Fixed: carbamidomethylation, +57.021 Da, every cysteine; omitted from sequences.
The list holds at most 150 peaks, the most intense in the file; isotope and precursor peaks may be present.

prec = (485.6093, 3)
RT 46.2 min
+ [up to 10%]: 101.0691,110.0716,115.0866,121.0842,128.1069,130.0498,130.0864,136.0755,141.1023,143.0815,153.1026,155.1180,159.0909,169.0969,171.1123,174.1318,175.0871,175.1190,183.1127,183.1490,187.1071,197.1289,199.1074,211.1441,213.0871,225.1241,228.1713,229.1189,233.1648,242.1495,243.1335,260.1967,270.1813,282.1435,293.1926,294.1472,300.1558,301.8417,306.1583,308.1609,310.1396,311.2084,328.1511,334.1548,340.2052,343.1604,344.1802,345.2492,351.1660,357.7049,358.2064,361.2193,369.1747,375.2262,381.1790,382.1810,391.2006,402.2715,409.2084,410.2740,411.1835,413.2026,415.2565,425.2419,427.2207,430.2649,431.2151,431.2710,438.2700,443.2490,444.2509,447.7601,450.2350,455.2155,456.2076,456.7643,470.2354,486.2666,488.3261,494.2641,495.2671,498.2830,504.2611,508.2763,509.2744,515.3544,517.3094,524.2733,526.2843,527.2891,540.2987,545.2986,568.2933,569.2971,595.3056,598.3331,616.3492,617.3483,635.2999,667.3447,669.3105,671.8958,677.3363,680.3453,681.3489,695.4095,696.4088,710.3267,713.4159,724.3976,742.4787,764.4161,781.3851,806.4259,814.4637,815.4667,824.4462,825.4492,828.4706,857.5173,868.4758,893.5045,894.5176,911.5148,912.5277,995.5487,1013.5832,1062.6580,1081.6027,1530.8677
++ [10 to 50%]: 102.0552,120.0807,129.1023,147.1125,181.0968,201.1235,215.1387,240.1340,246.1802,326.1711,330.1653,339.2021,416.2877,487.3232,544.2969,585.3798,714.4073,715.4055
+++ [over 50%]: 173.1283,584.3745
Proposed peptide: TVEITPTEPAAVVK (99%)
Formula: C65H111N15O22
Mass error: +2.2 ppm
Bonds covered: 12 of 13
Taxon: Sordaria macrospora
Order not shown by the fragments: T1-V2
Interpreted peaks: Imm-E = 102.0552 | y1-H2O = 129.1023 | y1-NH3 = 130.0864 | y1 = 147.1125 | y3++ = 173.1283 | b2-H2O = 183.1127 | b2 = 201.1235 | y2-H2O = 228.1713 | internal-PAA = 240.1340 | internal-AAV = 242.1495 | y2 = 246.1802 | internal-AVV = 270.1813 | internal-TPT-H2O = 282.1435 | internal-TPT = 300.1558 | internal-PTE-H2O = 310.1396 | internal-EIT-H2O = 326.1711 | internal-PTE = 328.1511 | b3 = 330.1653 | internal-PAAV = 339.2021 | internal-PAAV iso1 = 340.2052 | internal-EIT = 344.1802 | y3 = 345.2492 | internal-EPAA = 369.1747 | a4 = 415.2565 | y4 = 416.2877 | b4-H2O = 425.2419 | internal-PAAVV = 438.2700 | b4 = 443.2490 | b4 iso1 = 444.2509 | y5 = 487.3232 | y5 iso1 = 488.3261 | b5-H2O = 526.2843 | b5-H2O iso1 = 527.2891 | b5 = 544.2969 | b5 iso1 = 545.2986 | y6 = 584.3745 | y6 iso1 = 585.3798 | y7-H2O = 695.4095 | y7-H2O iso1 = 696.4088 | y7 = 713.4159 | y8 = 814.4637 | y8 iso1 = 815.4667 | y9-H2O = 893.5045 | y9 = 911.5148
Further peaks fit a co-eluting peptide: IDNIIGVVK (2+, m/z 485.80): b2 = 229.1189 | b3 = 343.1604 | y4 = 402.2715 | y5 = 515.3544 | y7 = 742.4787

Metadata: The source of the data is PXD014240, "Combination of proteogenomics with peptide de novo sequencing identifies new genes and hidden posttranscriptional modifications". The material is from Sordaria macrospora. Conditions of this sample: strain: R19027 (wild type); genotype: wild type; genome: PRJNA391581; material: mycelium; time: 7 days; medium: BMM liquid medium; method: trypsin digestion, pH 8. Proteolysis: trypsin.